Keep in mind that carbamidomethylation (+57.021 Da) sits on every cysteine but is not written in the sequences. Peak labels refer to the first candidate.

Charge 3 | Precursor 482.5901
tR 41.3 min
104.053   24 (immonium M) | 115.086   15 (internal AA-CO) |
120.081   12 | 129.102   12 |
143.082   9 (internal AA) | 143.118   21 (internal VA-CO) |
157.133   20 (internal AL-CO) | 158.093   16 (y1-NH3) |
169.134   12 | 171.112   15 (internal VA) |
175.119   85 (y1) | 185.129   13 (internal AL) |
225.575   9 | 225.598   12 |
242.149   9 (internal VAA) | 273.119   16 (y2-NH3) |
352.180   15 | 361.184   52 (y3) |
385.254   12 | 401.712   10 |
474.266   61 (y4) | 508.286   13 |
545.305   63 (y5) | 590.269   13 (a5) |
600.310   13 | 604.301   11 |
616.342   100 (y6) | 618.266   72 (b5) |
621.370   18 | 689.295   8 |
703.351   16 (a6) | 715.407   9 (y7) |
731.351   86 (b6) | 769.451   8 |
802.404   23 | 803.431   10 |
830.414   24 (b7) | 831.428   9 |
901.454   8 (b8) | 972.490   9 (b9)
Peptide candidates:
1) MNRSELVAALADR, probability 99%
Modifications: none | Chemical formula: C59H104N20O20S | Mass error: +2.0 ppm | Bond coverage: 7 of 12 | From protein: HU family DNA-binding protein (OGH68_13450, A0ABY6I5X0) | Residues: 1-13 | Observed mass: 1444.748 Da | Stretches of unproven order: M1-E5, A11-D12

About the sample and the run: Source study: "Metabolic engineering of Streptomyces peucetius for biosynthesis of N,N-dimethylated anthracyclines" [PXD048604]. The sample comes from Streptomyces peucetius subsp. caesius. Protease for the digest: trypsin. Fragmentation was carried out by HCD, with Q Exactive HF as the instrument.